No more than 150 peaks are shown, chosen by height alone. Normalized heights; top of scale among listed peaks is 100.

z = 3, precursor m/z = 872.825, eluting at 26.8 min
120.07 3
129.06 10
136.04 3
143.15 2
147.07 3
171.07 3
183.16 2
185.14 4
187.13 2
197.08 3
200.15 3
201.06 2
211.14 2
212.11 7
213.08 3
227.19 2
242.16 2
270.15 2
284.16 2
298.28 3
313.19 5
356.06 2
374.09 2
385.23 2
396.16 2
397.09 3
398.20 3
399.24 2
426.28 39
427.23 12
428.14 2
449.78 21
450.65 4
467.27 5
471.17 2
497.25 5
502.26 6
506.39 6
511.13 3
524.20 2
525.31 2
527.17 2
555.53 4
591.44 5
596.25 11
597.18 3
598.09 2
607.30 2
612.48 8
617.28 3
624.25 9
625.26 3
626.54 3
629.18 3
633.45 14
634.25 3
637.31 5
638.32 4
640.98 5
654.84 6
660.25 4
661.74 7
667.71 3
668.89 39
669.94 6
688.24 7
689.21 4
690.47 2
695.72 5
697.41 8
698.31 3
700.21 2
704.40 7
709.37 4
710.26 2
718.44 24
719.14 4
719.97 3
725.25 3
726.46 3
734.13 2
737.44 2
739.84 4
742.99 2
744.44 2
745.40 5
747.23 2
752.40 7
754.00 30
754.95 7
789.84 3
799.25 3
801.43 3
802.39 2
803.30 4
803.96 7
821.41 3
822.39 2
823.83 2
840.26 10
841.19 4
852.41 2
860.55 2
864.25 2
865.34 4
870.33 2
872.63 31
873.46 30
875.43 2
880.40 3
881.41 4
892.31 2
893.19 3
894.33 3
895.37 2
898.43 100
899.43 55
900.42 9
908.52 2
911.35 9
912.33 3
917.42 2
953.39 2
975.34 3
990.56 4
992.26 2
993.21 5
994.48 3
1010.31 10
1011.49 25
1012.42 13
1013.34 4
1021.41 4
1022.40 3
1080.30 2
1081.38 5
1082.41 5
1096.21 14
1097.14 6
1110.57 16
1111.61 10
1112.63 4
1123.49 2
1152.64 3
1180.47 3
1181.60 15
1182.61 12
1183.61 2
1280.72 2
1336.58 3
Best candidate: KALIPNPSAEEDAVAVIPLADNLKK, 99%
Modified residues: none; Calculated mass: 2615.4534 Da; Cleavages seen: 16 of 24
Matched peaks: 129.06: y1-18 or y2-18^2 | 147.07: y1 | 313.19: b3 | 426.28: b4 | 427.23: b4 iso1 | 449.78: y8^2 | 502.26: y4 | 617.28: y5 | 624.25: b12-18^2 | 633.45: b12^2 | 637.31: b6 | 668.89: b13^2 | 688.24: y6 | 689.21: y6 iso1 | 718.44: b14^2 | 754.00: b15^2 | 801.43: y7 | 802.39: y7 iso1 | 821.41: b8 | 880.40: y8-18 | 898.43: y8 | 899.43: y8 iso1 | 1011.49: y9 | 1012.42: y9 iso1 | 1021.41: b10 | 1022.40: b10 iso1 | 1096.21: y21^2 | 1110.57: y10 | 1111.61: y10 iso1 | 1181.60: y11 | 1182.61: y11 iso1 | 1280.72: y12 | 1336.58: b13

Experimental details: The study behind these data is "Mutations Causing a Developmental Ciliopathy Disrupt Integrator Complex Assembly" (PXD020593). The study's record names Drosophila melanogaster and Homo sapiens. Experimental condition: strain: S2. Digest: trypsin. Data were collected on Orbitrap Fusion. Fragment tolerance: 0.5 m/z.